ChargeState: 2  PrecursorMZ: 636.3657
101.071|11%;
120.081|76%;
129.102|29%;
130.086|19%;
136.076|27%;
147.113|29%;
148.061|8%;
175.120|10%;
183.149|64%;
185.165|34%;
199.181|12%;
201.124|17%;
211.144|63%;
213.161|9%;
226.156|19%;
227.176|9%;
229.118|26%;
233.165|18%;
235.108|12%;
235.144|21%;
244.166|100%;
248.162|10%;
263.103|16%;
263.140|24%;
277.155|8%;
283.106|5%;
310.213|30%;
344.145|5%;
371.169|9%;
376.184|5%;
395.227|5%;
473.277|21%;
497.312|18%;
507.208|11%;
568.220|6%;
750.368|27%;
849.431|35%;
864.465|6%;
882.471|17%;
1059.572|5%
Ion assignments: 129.10: y1-H2O; 130.09: y1-NH3; 136.08: imm Y; 147.11: y1; 185.17: a2; 213.16: b2; 226.16: y2-H2O; 244.17: y2; 310.21: b3; 344.15: VED internal; 473.28: PLVY internal; 507.21: YVED internal; 750.37: y6; 849.43: y7; 1059.57: y9
ID: LVPLVYVEDPK
Certainty: confident, 99%
Next best: none in contention
Modifications: none; Elemental formula: C61H98N12O17; Theoretical neutral mass: 1270.7173 Da; Share of listed intensity explained: 46%; Bond coverage: 6 of 10; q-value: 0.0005; From protein: Alpha-2-macroglobulin (A2M, Q7SIH1); Precursor neutral mass: 1270.717 Da; Order not shown by the fragments: L1-V2, Y6-D9

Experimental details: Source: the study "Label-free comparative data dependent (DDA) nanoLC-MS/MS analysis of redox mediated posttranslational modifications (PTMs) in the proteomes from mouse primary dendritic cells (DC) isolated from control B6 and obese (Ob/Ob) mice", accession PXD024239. The sample was prepared from Mus musculus. Proteolytic enzyme: trypsin. The data come from Q Exactive HF.